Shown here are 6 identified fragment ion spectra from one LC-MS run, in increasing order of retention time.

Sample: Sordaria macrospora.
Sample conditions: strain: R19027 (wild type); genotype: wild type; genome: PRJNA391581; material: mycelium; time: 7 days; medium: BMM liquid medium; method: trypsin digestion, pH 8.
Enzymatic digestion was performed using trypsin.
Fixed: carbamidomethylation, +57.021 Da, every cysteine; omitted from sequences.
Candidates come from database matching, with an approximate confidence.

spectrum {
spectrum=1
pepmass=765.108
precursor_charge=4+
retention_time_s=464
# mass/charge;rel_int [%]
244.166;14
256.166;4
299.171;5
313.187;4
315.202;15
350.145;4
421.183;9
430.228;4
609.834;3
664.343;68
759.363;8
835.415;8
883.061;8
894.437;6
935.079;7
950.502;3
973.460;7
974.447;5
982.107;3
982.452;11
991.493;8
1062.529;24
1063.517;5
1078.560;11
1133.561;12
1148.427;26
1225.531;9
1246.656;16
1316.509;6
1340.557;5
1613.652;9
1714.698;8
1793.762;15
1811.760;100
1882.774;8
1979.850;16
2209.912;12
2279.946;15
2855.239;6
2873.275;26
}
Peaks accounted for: y2 +PK = 244.166, y3 +A = 315.202, y4 +D = 430.228, y6 +PH = 664.343, y11 = 1225.531, y12 +D = 1340.557, y15 +SAD = 1613.652, y16 +T = 1714.698, y17 +P = 1811.760, y18 +A = 1882.774, y19 +P = 1979.850, y22 +GDQ = 2279.946, y28 = 2873.275, y29^3 +A = 982.107, b3 +IAA = 256.166, b4 +G = 313.187, b10 = 950.502, b11 +Q = 1078.560, b13 +PA = 1246.656, y28-H2O = 2855.239, internal AAGV = 299.171, internal HDP = 350.145, internal PHDA = 421.183
Top hit: IAAGVTHKGDQPAPTSADDHDGHDPHDAPK
Probability: 0.99
Next best: none in contention
Modifications: none
Elemental formula: C128H193N41O47
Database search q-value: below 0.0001

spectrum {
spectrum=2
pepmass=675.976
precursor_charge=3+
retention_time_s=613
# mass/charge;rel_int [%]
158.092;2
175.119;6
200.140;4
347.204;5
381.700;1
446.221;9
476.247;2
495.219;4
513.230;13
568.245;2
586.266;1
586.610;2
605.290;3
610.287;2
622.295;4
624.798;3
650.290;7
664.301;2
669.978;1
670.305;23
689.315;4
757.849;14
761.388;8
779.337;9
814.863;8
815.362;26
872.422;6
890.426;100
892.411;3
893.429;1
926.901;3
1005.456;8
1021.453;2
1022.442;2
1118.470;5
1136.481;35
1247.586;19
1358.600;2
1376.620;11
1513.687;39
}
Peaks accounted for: y1 +R = 175.119, y3 +AT = 347.204, y4 +E = 476.247, y5 +E = 605.290, y6 +R = 761.388, y7 +E = 890.426, y8 +D = 1005.456, y10 +LE = 1247.586, y11 +E = 1376.620, y12 +H = 1513.687, y13^2 +D = 814.863, b5 = 513.230, b6 +H = 650.290, b7 +E = 779.337, b8 +L = 892.411, b9 +E = 1021.453, b10 +D = 1136.481, y1-NH3 = 158.092, y7-H2O = 872.422, y11-H2O = 1358.600, b5-H2O = 495.219, b10-H2O = 1118.470, a6 = 622.295, precursor-H2O^3 = 669.978, precursor-NH3^3 = 670.305, internal AK = 200.140
Top hit: (-17.03)-QSAKDHELEDEREEATR
Probability: 0.99
Next best: none in contention
Modifications: cyclisation to pyroglutamate on the N-terminus
Elemental formula: C81H128N26O35
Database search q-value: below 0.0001

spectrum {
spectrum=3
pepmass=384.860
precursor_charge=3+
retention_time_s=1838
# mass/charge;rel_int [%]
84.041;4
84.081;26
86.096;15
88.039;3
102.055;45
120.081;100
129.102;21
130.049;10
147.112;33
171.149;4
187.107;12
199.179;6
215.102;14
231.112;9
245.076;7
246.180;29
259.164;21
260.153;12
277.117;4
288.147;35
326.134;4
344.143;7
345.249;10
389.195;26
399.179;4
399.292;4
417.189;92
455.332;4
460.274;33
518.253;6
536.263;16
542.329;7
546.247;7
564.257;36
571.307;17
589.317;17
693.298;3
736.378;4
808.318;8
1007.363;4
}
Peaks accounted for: y1 +K = 147.112, y2 +V = 246.180, y3 +V = 345.249, y4 +D = 460.274, y5 +E = 589.317, y6 +F = 736.378, b2 +RM = 288.147, b3 +E = 417.189, b4 +F = 564.257, b5 +E = 693.298, b6 +D = 808.318, y1-H2O = 129.102, y5-H2O = 571.307, b3-H2O = 399.179, b4-H2O = 546.247, a2 = 260.153, a3 = 389.195, a4 = 536.263, internal DV-CO = 187.107, internal DV = 215.102, internal ED = 245.076, internal EF = 277.117, internal EDV-H2O = 326.134, internal EDV = 344.143, imm. K-NH3 = 84.081, imm. D = 88.039, imm. E = 102.055, imm. F = 120.081
Top hit: RMEFEDVVK
Probability: 0.90
Next best: none in contention
Modifications: none
Elemental formula: C50H81N13O16S
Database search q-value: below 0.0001

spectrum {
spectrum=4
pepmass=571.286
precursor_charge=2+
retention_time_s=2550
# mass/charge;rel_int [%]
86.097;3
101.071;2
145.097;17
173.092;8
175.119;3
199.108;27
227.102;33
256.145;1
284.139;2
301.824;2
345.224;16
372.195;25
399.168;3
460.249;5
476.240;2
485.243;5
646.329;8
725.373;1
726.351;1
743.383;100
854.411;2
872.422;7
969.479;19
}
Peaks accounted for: y1 +R = 175.119, y3 +GI = 345.224, y4 +D = 460.249, y5 +W = 646.329, y6 +P = 743.383, y6^2 = 372.195, y7 +E = 872.422, y8 +P = 969.479, y8^2 = 485.243, b2 +TA = 173.092, y6-H2O = 725.373, y6-NH3 = 726.351, y7-H2O = 854.411, y8-H2O^2 = 476.240, a2 = 145.097, internal PE-CO = 199.108, internal PE = 227.102, internal PW-CO = 256.145, internal PW = 284.139, internal PWD = 399.168, imm. L/I = 86.097
Top hit: TAPEPWDGIR
Probability: 0.99
Next best: none in contention
Modifications: none
Elemental formula: C51H76N14O16
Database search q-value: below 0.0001

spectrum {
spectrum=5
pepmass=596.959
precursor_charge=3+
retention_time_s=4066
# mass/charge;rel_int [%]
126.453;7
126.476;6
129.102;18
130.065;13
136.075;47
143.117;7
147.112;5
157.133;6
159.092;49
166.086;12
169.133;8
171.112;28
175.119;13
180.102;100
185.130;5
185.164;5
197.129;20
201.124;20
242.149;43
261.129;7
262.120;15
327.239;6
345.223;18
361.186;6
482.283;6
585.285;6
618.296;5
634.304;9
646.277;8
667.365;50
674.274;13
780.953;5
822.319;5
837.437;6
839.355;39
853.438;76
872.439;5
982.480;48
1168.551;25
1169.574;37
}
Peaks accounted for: y1 +R = 175.119, y3 +GL = 345.223, y4 +H = 482.283, y6 +AN = 667.365, y7 +W = 853.438, y8 +E = 982.480, y9 +W = 1168.551, b2 +LM(+15.99) = 261.129, b2-CH4SO = 197.129, internal GGF = 262.120, internal GGFV = 361.186, imm. W = 159.092
Top hit: LM(+15.99)GGFVWEWANHGLR
Probability: 0.99
Next best: none in contention
Modifications: oxidation on M2
Elemental formula: C83H117N23O20S
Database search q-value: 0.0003

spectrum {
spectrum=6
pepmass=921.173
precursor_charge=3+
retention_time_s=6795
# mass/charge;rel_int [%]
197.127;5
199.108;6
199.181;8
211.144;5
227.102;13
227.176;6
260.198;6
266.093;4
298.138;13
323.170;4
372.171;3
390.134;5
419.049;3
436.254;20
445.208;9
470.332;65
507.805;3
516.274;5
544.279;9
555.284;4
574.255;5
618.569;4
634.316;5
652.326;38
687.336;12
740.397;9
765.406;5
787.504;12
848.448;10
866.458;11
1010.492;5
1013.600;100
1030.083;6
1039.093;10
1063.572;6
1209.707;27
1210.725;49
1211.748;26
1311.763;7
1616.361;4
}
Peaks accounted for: y2 +IK = 260.198, y4 +PI = 470.332, y7 +AFV = 787.504, y9 +PE = 1013.600, b2 +LL = 227.176, b6 = 687.336, a2 = 199.181, internal PV = 197.127, internal TP = 199.108, internal PI = 211.144, internal PE = 227.102, internal PEA = 298.138, internal APPG = 323.170, internal EEM = 390.134, internal PPGAI = 436.254, internal PEAF = 445.208
Top hit: LLEEMAPPGAITDLTPVPEAFVPIIK
Probability: 0.90
Next best: none in contention
Modifications: none
Elemental formula: C129H209N27O37S
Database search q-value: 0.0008